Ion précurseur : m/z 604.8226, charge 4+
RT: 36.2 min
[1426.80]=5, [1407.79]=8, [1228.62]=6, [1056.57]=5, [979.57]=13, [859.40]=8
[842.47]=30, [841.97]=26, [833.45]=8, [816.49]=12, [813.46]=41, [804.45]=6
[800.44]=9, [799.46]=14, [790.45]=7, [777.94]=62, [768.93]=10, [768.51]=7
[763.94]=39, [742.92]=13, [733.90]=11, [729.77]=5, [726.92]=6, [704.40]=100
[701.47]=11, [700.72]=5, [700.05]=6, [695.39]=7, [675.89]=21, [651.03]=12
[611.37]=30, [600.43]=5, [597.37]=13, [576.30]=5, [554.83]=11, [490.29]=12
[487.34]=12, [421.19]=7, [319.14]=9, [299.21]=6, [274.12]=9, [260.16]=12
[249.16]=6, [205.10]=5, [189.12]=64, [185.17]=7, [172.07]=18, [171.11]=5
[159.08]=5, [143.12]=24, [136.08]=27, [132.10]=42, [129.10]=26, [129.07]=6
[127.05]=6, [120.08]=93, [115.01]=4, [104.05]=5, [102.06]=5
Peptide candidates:
1) GNFFGADKISGETLYDTILARK | 90%
Molecular formula: C109H170N28O34 | Share of listed intensity explained: 30% | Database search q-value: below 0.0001 | Protein: Aldehyde ferredoxin oxidoreductase (DEACI_1412, A0A8S0WN67) | Residues: 264-285
What each peak is: 102.06 (E immonium), 120.08 (F immonium), 129.10 (y1-H2O), 136.08 (Y immonium), 172.07 (b2), 319.14 (b3), 487.34 (y4), 490.29 (y8^2), 600.43 (y5), 651.03 (y18^3), 700.05 (y19^3), 701.47 (y6), 733.90 (y13^2), 790.45 (y14^2), 799.46 (y7-NH3), 816.49 (y7), 979.57 (y8)

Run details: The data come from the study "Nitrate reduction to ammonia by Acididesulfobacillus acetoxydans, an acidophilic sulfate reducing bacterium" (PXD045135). Taxonomy: Acididesulfobacillus acetoxydans. The sample: strain: DSM 29876; material: cells; medium: anoxic basal medium with glycerol and yeast extract; time: mid-exponential phase; treatment: sulfate as electron acceptor (20 mM sulfate). The enzyme used for digestion was trypsin. The instrument was Orbitrap Exploris 480, and the fragmentation method was HCD.